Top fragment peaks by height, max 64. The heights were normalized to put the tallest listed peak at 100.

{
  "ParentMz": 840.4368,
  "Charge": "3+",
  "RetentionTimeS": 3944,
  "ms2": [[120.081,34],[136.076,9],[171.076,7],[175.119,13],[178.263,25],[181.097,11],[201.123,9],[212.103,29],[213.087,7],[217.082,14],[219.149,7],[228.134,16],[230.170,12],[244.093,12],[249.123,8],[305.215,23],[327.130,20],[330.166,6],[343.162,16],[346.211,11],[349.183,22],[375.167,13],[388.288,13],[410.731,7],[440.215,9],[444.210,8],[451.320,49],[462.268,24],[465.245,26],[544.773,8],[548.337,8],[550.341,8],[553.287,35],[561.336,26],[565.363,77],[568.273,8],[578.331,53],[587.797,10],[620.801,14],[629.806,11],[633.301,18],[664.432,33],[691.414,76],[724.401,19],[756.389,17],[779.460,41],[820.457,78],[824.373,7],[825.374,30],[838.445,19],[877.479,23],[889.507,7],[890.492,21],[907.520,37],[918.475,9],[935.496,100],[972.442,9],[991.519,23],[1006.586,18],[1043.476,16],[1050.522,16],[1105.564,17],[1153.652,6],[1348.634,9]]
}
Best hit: [TMTpro]-C[Carbamidomethyl]ILEGNNC[Carbamidomethyl]TFVQDVNK[TMTpro]
Confidence: 99%
Molecular formula: C95[13C]14H177N25[15N]4O34S2 | Protein: Poly(A) RNA polymerase, mitochondrial (Mtpap, Q9D0D3) | Location: 415-430
Assignments: imm(F) 120.08; int VQ 228.13; int QD 244.09; int TF 249.12; whole tag 305.22; int VQD 343.16; y1 451.32; b1 465.25; y2-NH3 548.34; a2 550.34; y2 565.36; b2 578.33; y3 664.43; b3 691.41; y4 779.46; b4 820.46; b5 877.48; y5-H2O 889.51; y5-NH3 890.49; y5 907.52; b6 991.52; y6 1006.59; b7 1105.56; y7 1153.65; b9-H2O 1348.63

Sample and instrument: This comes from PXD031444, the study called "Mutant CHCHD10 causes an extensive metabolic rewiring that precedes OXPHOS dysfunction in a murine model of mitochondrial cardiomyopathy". Sample species: Mus musculus. Recorded for this sample: material: heart. Proteins were digested with trypsin. Setup: Orbitrap Fusion Lumos, HCD.